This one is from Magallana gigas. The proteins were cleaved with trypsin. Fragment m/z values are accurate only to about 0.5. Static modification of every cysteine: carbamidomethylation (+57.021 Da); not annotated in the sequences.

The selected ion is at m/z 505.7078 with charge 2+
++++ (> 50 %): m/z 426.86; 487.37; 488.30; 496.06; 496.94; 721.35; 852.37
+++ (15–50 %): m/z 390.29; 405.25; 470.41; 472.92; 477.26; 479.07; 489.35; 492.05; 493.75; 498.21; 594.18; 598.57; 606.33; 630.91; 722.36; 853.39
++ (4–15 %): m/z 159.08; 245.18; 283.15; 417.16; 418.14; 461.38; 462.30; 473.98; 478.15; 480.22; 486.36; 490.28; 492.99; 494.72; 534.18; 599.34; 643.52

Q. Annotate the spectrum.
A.
390.29 → y3
477.26 → y4
606.33 → y5
721.35 → y6
852.37 → y7
426.86 → y7^2
159.08 → b2
405.25 → b4
534.18 → b5
496.94 → precursor-18^2
478.15 → y4 13C
722.36 → y6 13C
853.39 → y7 13C

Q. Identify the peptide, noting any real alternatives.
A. SAMDESENK
Chance of being right: 0.99

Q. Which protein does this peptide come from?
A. peptidylprolyl isomerase (CGI_10013873, K1PHA7), residues 22 to 30.

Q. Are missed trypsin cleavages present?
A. No site was missed.

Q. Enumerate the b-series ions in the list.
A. b2, b4 and b5.